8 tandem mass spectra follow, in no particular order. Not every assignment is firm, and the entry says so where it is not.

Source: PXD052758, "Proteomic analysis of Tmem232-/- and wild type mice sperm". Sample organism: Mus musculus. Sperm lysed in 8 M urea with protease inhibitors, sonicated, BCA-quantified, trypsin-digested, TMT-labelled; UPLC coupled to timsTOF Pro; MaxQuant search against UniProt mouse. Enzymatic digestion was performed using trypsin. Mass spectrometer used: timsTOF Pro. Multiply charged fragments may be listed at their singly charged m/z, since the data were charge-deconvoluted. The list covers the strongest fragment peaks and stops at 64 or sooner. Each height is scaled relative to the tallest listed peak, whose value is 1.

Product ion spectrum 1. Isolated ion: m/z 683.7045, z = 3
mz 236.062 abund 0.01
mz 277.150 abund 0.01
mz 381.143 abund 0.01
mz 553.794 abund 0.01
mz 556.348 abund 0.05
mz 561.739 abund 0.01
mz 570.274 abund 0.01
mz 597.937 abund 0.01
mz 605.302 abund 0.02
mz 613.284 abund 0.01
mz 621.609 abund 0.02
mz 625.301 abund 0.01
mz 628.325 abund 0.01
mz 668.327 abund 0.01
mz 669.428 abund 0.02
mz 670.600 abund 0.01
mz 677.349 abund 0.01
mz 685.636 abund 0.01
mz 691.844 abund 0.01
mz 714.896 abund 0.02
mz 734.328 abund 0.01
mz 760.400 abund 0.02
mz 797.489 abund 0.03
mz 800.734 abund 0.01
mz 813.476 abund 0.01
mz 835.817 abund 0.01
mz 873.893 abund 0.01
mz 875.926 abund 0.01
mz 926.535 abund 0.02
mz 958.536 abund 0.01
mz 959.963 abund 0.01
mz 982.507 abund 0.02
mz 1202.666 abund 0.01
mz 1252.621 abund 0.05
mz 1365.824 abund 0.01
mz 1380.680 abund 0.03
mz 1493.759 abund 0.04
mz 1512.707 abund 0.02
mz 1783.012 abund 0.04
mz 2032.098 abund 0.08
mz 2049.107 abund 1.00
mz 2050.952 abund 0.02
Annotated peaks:
556.35	y5
669.43	y6
797.49	y7
926.54	y8
1202.67	y10
1783.01	y15
1252.62	b10
1380.68	b11
1493.76	b12
605.30	b5-NH3
553.79	b9-NH3++
2049.11	precursor
Rank 1: HENLKPQYLEQLPAQLK
Estimated confidence: probable
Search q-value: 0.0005; Taxon: Mus musculus; Observed mass: 2048.092 Da; Order not fixed by the main ion series: H1-E2, N3-Q7, Y8-L9, P13-K17

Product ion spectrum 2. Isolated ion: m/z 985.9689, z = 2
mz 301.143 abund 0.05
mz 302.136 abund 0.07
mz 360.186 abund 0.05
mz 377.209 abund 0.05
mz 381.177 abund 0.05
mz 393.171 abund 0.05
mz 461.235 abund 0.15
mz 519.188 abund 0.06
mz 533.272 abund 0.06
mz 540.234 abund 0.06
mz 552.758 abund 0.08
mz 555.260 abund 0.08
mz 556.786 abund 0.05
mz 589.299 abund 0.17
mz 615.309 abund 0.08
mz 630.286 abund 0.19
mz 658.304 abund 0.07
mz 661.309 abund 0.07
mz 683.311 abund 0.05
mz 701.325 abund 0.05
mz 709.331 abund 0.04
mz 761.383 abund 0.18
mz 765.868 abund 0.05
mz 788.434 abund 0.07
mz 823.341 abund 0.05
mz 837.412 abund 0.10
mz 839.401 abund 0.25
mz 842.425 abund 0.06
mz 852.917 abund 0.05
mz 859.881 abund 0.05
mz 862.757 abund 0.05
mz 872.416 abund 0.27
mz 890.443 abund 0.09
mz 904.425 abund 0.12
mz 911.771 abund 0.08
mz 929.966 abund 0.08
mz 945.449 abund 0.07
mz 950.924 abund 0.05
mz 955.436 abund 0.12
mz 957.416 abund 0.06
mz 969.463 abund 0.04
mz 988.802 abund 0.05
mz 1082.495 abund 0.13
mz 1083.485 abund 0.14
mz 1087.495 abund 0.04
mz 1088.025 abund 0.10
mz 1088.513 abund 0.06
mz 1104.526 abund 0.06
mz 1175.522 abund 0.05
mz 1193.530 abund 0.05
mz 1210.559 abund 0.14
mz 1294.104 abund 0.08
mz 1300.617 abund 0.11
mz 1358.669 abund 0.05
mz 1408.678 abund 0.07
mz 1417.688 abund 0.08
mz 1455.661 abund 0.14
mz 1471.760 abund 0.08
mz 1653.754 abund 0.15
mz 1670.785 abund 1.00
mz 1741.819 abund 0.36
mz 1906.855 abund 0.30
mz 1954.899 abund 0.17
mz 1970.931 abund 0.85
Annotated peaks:
555.26	y4
683.31	y5
839.40	y7
1082.50	y9
1210.56	y10
1670.79	y14
1741.82	y15
761.38	b7
1193.53	y10-NH3
1653.75	y14-NH3
381.18	b4-NH3
630.29	b6-H2O
872.42	b8-NH3
1970.93	precursor
533.27	YLQQ internal
589.30	PSYLQ internal
Rank 1: TQAPSYLQQN(+0.98)GVQNYMK
Estimated confidence: probable
Taxon: Mus musculus; Observed mass: 1969.923 Da; Order not fixed by the main ion series: T1-Q2, P4-L7, Q9-N10, G11-V12, N14-K17

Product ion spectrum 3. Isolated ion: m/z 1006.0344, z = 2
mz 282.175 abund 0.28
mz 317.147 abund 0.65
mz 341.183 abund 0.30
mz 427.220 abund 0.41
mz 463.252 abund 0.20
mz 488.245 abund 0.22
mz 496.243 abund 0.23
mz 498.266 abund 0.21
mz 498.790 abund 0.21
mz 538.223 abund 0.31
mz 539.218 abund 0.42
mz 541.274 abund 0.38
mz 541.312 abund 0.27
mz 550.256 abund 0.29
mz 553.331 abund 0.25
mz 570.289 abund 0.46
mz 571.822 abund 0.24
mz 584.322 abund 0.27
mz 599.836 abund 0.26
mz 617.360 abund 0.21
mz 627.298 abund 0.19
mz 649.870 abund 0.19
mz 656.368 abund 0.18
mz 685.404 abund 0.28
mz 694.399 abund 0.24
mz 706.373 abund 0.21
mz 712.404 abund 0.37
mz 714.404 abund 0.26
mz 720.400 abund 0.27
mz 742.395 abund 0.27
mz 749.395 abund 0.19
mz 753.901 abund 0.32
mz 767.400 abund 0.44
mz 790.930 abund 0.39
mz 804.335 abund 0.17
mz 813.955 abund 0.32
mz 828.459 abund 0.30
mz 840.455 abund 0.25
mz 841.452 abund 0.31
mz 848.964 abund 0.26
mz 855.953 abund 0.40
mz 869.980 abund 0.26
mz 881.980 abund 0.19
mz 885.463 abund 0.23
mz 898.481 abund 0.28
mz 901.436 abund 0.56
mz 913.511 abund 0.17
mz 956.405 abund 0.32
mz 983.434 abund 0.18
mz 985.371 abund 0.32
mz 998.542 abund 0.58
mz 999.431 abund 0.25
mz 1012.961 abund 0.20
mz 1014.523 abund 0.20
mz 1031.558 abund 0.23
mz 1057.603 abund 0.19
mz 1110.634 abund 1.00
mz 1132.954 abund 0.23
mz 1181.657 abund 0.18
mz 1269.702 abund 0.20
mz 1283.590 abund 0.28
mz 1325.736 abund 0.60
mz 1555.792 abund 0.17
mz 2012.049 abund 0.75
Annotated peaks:
317.15	y3
901.44	y10
1014.52	y11
1269.70	y14
913.51	y19++
498.27	b5
742.40	b7
841.45	b8
898.48	b9
1110.63	b11
1325.74	b14
855.95	y18-H2O++
Rank 1: GQPSKPFVGVLSAGINAASPN
Estimated confidence: probable
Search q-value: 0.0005; Taxon: Escherichia coli; Observed mass: 2010.054 Da; Order not fixed by the main ion series: G1-Q2, P3-K5, P6-F7, S12-G14, I15-A18, S19-N21

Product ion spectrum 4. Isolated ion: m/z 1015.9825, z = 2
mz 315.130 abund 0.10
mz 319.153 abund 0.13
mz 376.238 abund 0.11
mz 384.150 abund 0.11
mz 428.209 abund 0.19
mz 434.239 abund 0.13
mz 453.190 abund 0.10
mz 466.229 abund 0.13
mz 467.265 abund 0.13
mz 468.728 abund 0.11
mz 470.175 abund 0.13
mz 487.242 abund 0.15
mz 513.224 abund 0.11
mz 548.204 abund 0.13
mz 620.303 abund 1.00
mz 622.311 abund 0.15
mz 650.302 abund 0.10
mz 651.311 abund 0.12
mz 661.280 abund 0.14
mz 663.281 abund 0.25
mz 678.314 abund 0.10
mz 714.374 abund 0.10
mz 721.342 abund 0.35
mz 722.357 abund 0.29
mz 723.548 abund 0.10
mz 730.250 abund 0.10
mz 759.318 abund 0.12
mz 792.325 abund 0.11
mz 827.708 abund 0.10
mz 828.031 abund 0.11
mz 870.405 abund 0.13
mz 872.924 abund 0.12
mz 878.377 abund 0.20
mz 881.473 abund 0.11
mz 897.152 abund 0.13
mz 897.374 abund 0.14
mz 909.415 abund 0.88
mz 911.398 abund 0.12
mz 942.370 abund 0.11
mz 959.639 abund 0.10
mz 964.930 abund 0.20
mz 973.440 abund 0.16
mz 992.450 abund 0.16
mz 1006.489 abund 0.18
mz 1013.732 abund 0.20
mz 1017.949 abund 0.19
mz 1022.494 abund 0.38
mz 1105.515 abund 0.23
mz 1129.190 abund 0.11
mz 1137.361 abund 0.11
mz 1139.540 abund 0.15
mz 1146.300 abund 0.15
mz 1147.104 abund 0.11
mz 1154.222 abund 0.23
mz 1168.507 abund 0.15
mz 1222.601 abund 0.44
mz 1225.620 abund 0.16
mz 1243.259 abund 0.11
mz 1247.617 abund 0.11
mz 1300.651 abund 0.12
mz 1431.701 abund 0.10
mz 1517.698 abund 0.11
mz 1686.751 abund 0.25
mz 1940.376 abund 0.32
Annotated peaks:
466.23	y4
620.30	y6
721.34	y7
909.42	y9
1022.49	y10
1222.60	y12
428.21	b4
678.31	b6
661.28	b6-NH3
792.33	b7-NH3
878.38	b8-H2O
992.45	b9-NH3
1105.52	b10-NH3
315.13	NEA internal
Rank 1: INEASYMSILGMTPGFGDK
Estimated confidence: probable
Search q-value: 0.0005; Taxon: Mus musculus; Observed mass: 2029.950 Da; Order not fixed by the main ion series: I1-A4, S5-Y6, S8-I9, G11-M12, P14-G15, F16-K19

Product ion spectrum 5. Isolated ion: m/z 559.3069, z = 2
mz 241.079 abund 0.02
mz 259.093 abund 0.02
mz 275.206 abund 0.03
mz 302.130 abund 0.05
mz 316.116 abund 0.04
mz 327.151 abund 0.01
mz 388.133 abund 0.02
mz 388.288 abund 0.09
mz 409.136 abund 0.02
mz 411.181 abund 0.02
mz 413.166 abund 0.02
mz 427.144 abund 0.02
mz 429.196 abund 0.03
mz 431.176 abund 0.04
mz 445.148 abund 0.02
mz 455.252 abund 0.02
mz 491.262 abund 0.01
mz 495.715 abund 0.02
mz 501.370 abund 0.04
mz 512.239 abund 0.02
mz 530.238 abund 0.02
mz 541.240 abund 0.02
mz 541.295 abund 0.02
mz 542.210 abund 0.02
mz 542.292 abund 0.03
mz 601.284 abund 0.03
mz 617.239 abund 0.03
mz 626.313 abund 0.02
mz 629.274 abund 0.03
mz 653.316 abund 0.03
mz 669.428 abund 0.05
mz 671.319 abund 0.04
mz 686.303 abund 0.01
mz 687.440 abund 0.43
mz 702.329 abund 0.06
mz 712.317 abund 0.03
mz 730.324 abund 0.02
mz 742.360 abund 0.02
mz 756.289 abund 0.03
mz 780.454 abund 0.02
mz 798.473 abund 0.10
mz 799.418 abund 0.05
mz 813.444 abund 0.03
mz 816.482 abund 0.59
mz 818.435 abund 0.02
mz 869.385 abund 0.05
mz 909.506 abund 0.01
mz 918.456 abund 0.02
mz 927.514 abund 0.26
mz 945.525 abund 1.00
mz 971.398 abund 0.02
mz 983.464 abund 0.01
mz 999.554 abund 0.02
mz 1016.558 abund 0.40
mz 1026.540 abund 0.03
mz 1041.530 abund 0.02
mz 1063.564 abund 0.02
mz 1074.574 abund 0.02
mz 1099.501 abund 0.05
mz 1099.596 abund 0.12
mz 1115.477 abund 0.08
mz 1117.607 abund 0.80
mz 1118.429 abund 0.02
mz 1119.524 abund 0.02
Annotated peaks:
275.21	y2
388.29	y3
501.37	y4
687.44	y6
816.48	y7
945.53	y8
1016.56	y9
302.13	b3
431.18	b4
617.24	b6
730.32	b7
669.43	y6-H2O
798.47	y7-H2O
927.51	y8-H2O
999.55	y9-NH3
413.17	b4-H2O
542.21	b5-H2O
712.32	b7-H2O
702.33	a7
1117.61	precursor
241.08	EE-H2O internal
259.09	EE internal
316.12	EEG internal
388.13	EEE internal
429.20	EEGL internal
Rank 1: TAEEEGLLKK
Estimated confidence: confident
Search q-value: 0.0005; Taxon: Mus musculus; Observed mass: 1116.599 Da; Order not fixed by the main ion series: E5-G6

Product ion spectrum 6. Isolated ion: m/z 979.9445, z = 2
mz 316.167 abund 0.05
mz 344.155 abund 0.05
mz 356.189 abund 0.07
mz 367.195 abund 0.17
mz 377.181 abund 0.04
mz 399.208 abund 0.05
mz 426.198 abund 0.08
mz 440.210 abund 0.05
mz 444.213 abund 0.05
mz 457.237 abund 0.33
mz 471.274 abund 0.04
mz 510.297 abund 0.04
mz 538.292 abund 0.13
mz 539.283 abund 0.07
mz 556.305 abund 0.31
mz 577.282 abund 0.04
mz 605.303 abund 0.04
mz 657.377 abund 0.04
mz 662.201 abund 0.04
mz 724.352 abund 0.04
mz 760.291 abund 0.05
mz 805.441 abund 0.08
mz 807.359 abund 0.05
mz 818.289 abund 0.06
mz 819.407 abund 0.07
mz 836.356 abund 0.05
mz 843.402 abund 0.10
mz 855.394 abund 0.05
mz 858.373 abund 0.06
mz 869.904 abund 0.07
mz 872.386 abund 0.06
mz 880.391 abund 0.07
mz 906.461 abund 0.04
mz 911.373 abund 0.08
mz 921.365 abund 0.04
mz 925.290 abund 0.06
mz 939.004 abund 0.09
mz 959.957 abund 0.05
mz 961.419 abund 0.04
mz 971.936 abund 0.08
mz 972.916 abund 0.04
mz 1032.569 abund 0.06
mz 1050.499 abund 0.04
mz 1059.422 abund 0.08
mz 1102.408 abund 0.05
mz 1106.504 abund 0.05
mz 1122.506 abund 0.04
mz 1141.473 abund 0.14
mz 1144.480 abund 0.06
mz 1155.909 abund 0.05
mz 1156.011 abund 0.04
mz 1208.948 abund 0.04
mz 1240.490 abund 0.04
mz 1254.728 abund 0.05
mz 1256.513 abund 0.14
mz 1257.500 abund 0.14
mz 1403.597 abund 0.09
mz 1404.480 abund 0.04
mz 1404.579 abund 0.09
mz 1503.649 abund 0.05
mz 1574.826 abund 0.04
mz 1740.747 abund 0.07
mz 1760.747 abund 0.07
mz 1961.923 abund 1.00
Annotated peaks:
367.20	y3
724.35	y6
855.39	y7
1141.47	y10
1256.51	y11
1403.60	y12
457.24	b4
556.31	b5
807.36	y14-NH3++
1740.75	y15-H2O
440.21	b4-NH3
538.29	b5-H2O
539.28	b5-NH3
344.16	SQQ internal
Rank 1: ISQQVFDGNN(+0.98)MEDIYGK
Estimated confidence: possible
Close rivals: ISQQVFDGN(+0.98)NMEDIYGK - unlikely
Same sequence; the site is what is uncertain.
Taxon: Mus musculus; Observed mass: 1957.874 Da

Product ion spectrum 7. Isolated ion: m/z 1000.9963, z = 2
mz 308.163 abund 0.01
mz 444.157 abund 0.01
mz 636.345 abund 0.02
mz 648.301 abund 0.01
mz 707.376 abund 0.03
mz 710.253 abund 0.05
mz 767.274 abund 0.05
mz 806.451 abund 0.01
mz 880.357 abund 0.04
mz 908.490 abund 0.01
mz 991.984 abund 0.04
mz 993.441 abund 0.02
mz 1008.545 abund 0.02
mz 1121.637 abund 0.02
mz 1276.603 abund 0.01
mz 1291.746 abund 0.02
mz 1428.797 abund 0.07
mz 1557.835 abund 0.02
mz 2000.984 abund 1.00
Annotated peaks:
636.35	y5
707.38	y6
806.45	y7
1008.55	y9
1121.64	y10
1291.75	y12
1428.80	y13
1557.84	y14
444.16	b4
710.25	b6
767.27	b7
880.36	b8
993.44	b9
1276.60	b12-H2O
991.98	precursor-H2O++
2000.98	precursor
Rank 1: C(+57.02)VN(-17.03)SEHGLLTTVAYQLGR
Estimated confidence: likely
Observed mass: 1999.978 Da

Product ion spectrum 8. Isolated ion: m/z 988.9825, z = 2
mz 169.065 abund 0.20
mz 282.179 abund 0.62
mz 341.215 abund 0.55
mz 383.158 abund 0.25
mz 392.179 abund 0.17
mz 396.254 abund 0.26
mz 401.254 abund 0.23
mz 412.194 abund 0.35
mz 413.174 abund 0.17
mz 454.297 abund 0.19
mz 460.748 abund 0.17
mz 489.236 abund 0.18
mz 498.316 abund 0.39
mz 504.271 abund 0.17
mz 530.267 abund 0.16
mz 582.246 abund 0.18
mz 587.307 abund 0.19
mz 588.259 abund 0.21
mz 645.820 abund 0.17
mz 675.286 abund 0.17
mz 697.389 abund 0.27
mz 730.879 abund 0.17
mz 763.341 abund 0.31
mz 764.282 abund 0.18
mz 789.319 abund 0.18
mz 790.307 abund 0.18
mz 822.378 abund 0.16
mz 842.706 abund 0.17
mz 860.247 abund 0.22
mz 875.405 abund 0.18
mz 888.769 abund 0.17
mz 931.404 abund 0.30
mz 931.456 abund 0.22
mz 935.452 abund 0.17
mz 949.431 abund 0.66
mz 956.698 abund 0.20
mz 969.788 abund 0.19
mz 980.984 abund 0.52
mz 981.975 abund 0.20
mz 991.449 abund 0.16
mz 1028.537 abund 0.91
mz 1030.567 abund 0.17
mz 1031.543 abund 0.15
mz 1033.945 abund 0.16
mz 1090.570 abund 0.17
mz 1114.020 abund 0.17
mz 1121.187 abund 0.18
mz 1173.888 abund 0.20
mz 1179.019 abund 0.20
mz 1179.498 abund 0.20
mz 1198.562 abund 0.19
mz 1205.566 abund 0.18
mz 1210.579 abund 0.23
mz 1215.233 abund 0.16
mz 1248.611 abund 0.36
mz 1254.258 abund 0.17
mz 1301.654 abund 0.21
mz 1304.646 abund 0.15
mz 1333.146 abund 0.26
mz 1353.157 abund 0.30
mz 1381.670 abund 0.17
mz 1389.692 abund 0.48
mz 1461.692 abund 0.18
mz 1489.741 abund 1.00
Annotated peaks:
341.22	y3
454.30	y4
697.39	y7
1028.54	y10
1301.65	y12
1461.69	y13
282.18	b3
763.34	b7
949.43	b8
875.41	y16-NH3++
931.46	y17-H2O++
931.40	b8-H2O
Rank 1: PIAFSC(+57.02)SWPAYEGGLPPK
Estimated confidence: probable
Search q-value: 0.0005; Taxon: Mus musculus; Observed mass: 1975.950 Da; Order not fixed by the main ion series: P1-A3, F4-S5, P9-Y11, E12-G14, P16-K18